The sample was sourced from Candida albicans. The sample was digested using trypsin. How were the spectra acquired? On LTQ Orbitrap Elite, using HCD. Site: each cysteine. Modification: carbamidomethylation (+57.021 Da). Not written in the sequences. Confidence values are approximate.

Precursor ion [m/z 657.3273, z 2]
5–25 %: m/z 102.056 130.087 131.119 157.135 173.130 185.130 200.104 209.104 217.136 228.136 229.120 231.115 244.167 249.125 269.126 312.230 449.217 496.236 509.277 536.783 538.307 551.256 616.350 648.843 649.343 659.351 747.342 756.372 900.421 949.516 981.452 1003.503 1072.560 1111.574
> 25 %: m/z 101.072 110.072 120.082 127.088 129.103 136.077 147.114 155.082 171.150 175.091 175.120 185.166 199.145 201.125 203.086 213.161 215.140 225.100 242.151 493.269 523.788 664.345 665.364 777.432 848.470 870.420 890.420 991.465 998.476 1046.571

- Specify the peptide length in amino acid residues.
  Its length is 11 residues.

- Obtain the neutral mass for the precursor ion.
  1312.640 Da, which is the difference m/z − 1.00728 multiplied by 2.

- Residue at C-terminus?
  That is arginine (R).

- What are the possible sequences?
  AMLQNSMSLYR
Certainty: confident

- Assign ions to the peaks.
  101.072 (immonium Q) | 136.077 (immonium Y) | 175.091 (a2) | 175.120 (y1) | 203.086 (b2) | 538.307 (y4) | 756.372 (y6) | 870.420 (y7) | 981.452 (y8-17) | 998.476 (y8) | 1111.574 (y9)
Probably co-isolated: ELSHALLNFDR, charge 2, m/z 657.85; its peaks: 664.345 (y5) | 777.432 (y6) | 848.470 (y7) | 1072.560 (y9)